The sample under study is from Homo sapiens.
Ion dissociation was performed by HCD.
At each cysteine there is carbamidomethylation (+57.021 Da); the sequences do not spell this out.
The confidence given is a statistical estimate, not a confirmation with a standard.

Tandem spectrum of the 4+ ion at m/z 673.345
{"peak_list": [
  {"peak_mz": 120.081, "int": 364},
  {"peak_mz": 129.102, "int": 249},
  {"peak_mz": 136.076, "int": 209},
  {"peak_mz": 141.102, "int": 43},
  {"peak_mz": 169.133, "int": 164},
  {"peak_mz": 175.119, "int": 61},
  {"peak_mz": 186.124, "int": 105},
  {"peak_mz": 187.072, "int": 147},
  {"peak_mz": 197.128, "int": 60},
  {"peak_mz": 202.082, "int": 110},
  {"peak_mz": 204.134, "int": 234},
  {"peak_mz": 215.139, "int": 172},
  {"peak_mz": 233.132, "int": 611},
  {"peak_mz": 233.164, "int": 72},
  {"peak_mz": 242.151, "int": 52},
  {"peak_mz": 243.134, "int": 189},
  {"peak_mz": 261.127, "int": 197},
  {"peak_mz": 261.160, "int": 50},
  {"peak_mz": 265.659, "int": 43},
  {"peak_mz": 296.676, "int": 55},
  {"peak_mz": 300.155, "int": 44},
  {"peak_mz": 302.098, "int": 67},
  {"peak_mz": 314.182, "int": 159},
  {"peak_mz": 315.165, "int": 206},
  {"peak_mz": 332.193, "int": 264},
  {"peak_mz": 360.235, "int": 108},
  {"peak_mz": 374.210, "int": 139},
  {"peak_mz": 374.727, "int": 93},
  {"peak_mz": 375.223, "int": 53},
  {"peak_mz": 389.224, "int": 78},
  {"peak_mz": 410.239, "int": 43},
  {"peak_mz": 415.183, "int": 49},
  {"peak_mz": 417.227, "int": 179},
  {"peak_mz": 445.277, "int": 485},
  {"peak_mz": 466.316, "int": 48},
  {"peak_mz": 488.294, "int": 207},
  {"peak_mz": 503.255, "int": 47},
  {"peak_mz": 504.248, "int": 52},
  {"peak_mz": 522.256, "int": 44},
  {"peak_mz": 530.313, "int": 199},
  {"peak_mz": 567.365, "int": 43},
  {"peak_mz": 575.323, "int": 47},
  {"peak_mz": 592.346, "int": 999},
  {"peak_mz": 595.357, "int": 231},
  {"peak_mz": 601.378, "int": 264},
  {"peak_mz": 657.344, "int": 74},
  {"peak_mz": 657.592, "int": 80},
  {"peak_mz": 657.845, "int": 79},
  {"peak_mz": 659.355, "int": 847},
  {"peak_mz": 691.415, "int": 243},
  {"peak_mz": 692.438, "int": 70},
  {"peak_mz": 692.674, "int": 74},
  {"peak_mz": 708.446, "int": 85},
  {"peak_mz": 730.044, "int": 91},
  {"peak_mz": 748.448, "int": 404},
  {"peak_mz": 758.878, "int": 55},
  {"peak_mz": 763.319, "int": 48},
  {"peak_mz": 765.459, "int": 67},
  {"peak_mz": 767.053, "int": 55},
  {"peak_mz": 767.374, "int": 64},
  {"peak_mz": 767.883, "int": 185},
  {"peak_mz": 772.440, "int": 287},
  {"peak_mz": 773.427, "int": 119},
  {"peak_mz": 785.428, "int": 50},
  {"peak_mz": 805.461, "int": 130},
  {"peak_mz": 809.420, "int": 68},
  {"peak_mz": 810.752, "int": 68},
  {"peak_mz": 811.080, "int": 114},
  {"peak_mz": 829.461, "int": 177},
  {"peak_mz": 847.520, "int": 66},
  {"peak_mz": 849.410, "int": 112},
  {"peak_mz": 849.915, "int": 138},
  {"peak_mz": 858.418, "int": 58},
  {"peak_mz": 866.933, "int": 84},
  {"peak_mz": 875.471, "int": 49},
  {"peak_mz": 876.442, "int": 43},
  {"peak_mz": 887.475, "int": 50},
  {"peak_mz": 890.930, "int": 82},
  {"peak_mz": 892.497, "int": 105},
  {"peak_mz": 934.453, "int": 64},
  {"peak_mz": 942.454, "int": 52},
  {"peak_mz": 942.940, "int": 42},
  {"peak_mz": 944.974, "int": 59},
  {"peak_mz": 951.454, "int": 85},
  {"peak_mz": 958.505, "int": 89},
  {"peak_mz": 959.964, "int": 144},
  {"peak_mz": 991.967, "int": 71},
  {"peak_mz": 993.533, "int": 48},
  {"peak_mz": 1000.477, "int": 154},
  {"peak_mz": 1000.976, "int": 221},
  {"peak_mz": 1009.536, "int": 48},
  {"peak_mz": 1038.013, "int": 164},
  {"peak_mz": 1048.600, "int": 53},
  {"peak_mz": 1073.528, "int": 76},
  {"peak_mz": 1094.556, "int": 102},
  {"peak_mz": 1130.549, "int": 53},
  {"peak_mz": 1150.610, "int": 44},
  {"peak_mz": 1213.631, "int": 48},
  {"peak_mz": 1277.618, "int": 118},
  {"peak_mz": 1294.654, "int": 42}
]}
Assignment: RM(+15.99)ILELGEDGFKEYTSNVFLQGK, secure, 99%
Modified residues: oxidation on M2; Molecular formula: C120H188N30O38S; Monoisotopic mass: 2689.3422 Da; Intensity explained: 75%; Order not shown by the fragments: R1-I3, K12-E13, G22-K23
Marked peaks: y2 (204.134), y3 (332.193), y4 (445.277), y5 (592.346), y5++ (296.676), y6 (691.415), y7 (805.461), y8 (892.497), y9 (993.533), y14++ (809.420), y15++ (866.933), y17++ (959.964), b3 (417.227), b4 (530.313), b4++ (265.659), b5 (659.355), b6 (772.440), b7 (829.461), b8 (958.505), b9 (1073.528), b10 (1130.549), b11 (1277.618), b13++ (767.883), b14++ (849.410), b17++ (1000.477), y1-H2O (129.102), y2-H2O (186.124), y3-H2O (314.182), y3-NH3 (315.165), y5-NH3 (575.323), y15-NH3++ (858.418), y17-NH3++ (951.454), b4-CH4SO (466.316), b5-CH4SO (595.357), b7-CH4SO (765.459), b9-CH4SO (1009.536), b13-H2O++ (758.878), b15-H2O++ (890.930), b16-H2O++ (934.453), b17-NH3++ (991.967), precursor-CH4SO++++ (657.344), int GE (187.072), int SN (202.082), int LE-CO (215.139), int M(+15.99)I-CO (233.132), int FL-CO (233.164), int LQ (242.151), int LE (243.134), int M(+15.99)I (261.127), int FL (261.160), int ELG (300.155), int GED (302.098), int M(+15.99)IL (374.210), int LGED (415.183), int M(+15.99)ILE (503.255), int KEYT (522.256), immonium F (120.081), immonium Y (136.076), precursor-CH4SO++++ isotope (657.592), precursor-CH4SO++++ 2nd isotope (657.845), b14++ isotope (849.915), b17++ isotope (1000.976)